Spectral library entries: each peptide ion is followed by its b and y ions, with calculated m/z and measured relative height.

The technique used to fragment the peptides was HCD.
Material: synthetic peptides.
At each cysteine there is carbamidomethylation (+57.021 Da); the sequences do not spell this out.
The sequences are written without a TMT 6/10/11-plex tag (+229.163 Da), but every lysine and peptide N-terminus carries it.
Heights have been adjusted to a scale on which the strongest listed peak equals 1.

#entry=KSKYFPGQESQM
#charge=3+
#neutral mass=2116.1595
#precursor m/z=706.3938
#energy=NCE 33
150.058|0.200 "y1";
278.117|0.090 "y2";
294.218|0.060 "b1 2+";
337.734|0.020 "b2 2+";
365.149|0.080 "y3";
516.363|0.150 "b3 2+";
587.428|0.090 "b1";
597.894|0.400 "b4 2+";
671.429|1.000 "b5 2+";
719.955|0.050 "b6 2+";
748.466|0.250 "b7 2+";
776.324|0.130 "y7";
812.495|0.460 "b8 2+";
877.016|0.410 "b9 2+";
920.532|0.250 "b10 2+";
923.393|0.030 "y8";
984.562|0.070 "b11 2+";
1194.781|0.030 "b4"

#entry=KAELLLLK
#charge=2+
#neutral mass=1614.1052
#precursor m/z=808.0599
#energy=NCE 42
358.268|0.010 "y4 2+";
376.276|1.000 "y1";
450.800|0.230 "b4 2+";
489.360|0.490 "y2";
507.342|0.280 "b5 2+";
563.884|0.110 "b6 2+";
587.428|0.660 "b1";
602.444|0.290 "y3";
620.426|0.020 "b7 2+";
658.465|0.290 "b2";
715.528|0.160 "y4";
787.508|0.760 "b3";
828.612|0.130 "y5";
900.592|0.630 "b4";
957.655|0.080 "y6";
1013.676|0.580 "b5";
1028.692|0.150 "y7";
1126.760|0.330 "b6";
1239.844|0.120 "b7"

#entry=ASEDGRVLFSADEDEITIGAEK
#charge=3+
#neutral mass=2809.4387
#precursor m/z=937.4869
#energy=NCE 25
301.207|0.030 "b1";
376.276|0.182 "y1";
505.318|0.121 "y2";
576.355|0.151 "y3";
602.830|0.030 "b9 2+";
632.309|0.394 "b4";
633.377|0.697 "y4";
681.864|0.061 "b11 2+";
739.378|0.576 "b12 2+";
746.461|0.182 "y5";
803.899|0.121 "b13 2+";
847.509|0.364 "y6";
861.413|0.515 "b14 2+";
925.934|0.303 "b15 2+";
960.593|0.091 "y7";
982.476|0.455 "b16 2+";
1033.000|0.333 "b17 2+";
1089.542|0.515 "b18 2+";
1090.076|1.000 "y18 2+";
1118.053|0.151 "b19 2+";
1147.589|0.030 "y19 2+";
1153.571|0.121 "b20 2+";
1204.652|0.061 "b9";
1218.092|0.151 "b21 2+";
1255.627|0.030 "y21 2+";
1333.705|0.212 "y10"

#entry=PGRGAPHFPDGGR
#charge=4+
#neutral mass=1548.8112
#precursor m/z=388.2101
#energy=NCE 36
175.119|0.410 "y1";
232.140|0.030 "y2";
251.124|0.280 "y5 2+";
270.676|0.070 "b3 2+";
289.162|1.000 "y3";
299.187|0.140 "b4 2+";
301.510|0.030 "b7 3+";
334.706|0.610 "b5 2+";
383.232|0.820 "b6 2+";
384.244|0.080 "b2";
404.189|0.470 "y4";
440.233|0.020 "b11 3+";
451.762|0.580 "b7 2+";
501.242|0.730 "y5";
540.346|0.020 "b3";
597.367|0.020 "b4";
648.310|0.050 "y6";
668.404|0.090 "b5";
765.457|0.160 "b6";
902.516|0.020 "b7"

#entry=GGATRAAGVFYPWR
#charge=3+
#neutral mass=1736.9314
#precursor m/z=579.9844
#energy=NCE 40
175.119|1.000 "y1";
229.629|0.030 "y3 2+";
287.192|0.090 "b1";
336.703|0.200 "b5 2+";
344.213|0.070 "b2";
361.198|0.050 "y2";
372.222|0.040 "b6 2+";
407.740|0.030 "b7 2+";
415.250|0.290 "b3";
436.251|0.140 "b8 2+";
458.251|0.400 "y3";
485.785|0.500 "b9 2+";
516.298|0.180 "b4";
559.319|0.880 "b10 2+";
611.828|0.030 "y10 2+";
621.314|0.250 "y4";
640.851|0.480 "b11 2+";
689.377|0.080 "b12 2+";
768.383|0.430 "y5";
782.417|0.140 "b13 2+";
814.473|0.050 "b7";
867.451|0.110 "y6";
871.495|0.030 "b8";
924.473|0.330 "y7";
970.563|0.090 "b9";
995.510|0.270 "y8";
1066.547|0.290 "y9";
1117.632|0.150 "b10";
1280.695|0.050 "b11"

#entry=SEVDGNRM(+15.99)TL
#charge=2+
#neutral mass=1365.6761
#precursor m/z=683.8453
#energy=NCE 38
132.102|0.021 "y1";
233.150|0.106 "y2";
317.202|0.128 "b1";
380.185|0.011 "y3";
446.245|0.298 "b2";
494.256|0.383 "b7 2+";
536.286|0.032 "y4";
545.313|0.223 "b3";
567.774|0.032 "b8 2+";
618.298|0.053 "b9 2+";
660.340|1.000 "b4";
707.350|0.181 "y6";
717.362|0.085 "b5";
822.377|0.021 "y7";
831.405|0.117 "b6";
921.446|0.021 "y8";
987.506|0.021 "b7"

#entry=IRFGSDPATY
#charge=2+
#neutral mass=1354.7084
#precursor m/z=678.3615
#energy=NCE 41
182.081|0.120 "y1";
283.129|0.080 "y2";
343.254|0.050 "b1";
395.742|0.050 "b5 2+";
453.256|1.000 "b6 2+";
499.355|0.020 "b2";
501.782|0.120 "b7 2+";
537.301|0.050 "b8 2+";
703.445|0.010 "b4";
790.477|0.040 "b5";
905.504|0.340 "b6";
1002.557|0.010 "b7";
1073.594|0.020 "b8"

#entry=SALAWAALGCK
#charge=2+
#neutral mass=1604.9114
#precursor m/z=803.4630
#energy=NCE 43
317.202|0.510 "b1";
376.276|0.280 "y1";
388.239|0.950 "b2";
501.323|0.970 "b3";
536.306|0.170 "y2";
572.361|1.000 "b4";
593.328|0.500 "y3";
706.412|0.230 "y4";
758.440|0.320 "b5";
777.449|0.290 "y5";
829.477|0.320 "b6";
848.486|0.220 "y6";
900.514|0.210 "b7";
1013.598|0.040 "b8";
1034.565|0.110 "y7";
1070.620|0.020 "b9";
1105.603|0.060 "y8";
1289.724|0.020 "y10"

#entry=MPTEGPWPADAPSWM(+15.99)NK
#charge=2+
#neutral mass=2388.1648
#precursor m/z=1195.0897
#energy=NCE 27
361.211|0.880 "b1";
376.276|0.160 "y1";
490.319|0.150 "y2";
559.311|0.100 "b3";
637.354|0.110 "y3";
681.340|0.080 "y10 2+";
688.354|0.790 "b4";
745.375|0.320 "b5";
822.906|0.040 "y12 2+";
823.433|0.090 "y4";
851.416|0.050 "y13 2+";
910.465|0.030 "y5";
1007.518|0.490 "y6";
1014.988|0.850 "y16 2+";
1028.507|0.570 "b7";
1078.555|1.000 "y7";
1193.582|0.110 "y8";
1311.624|0.760 "b10";
1361.672|0.330 "y10";
1382.661|0.200 "b11";
1644.804|0.080 "y12";
1701.826|0.130 "y13"

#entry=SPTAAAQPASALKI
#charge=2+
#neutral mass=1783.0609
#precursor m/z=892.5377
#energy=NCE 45
317.202|1.000 "b1";
414.255|0.030 "b2";
489.360|0.520 "y2";
515.303|0.440 "b3";
586.340|0.750 "b4";
602.444|0.210 "y3";
657.377|0.870 "b5";
673.481|0.130 "y4";
728.414|0.480 "b6";
760.513|0.160 "y5";
831.550|0.060 "y6";
856.473|0.400 "b7";
928.603|0.360 "y7";
953.525|0.010 "b8";
1024.562|0.030 "b9";
1056.661|0.020 "y8";
1111.594|0.030 "b10";
1127.699|0.020 "y9";
1182.632|0.020 "b11";
1198.736|0.010 "y10"

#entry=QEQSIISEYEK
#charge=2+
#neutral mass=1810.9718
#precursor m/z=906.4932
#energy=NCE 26
358.229|0.590 "b1";
376.276|0.820 "y1";
487.271|0.630 "b2";
505.318|0.280 "y2";
615.330|0.460 "b3";
668.382|0.580 "y3";
702.362|0.410 "b4";
797.424|0.270 "y4";
815.446|0.720 "b5";
884.456|1.000 "y5";
928.530|0.710 "b6";
997.540|0.700 "y6";
1015.562|0.190 "b7";
1110.624|0.190 "y7";
1144.605|0.320 "b8";
1197.656|0.340 "y8";
1307.668|0.160 "b9";
1325.715|0.330 "y9";
1436.711|0.370 "b10";
1454.758|0.420 "y10"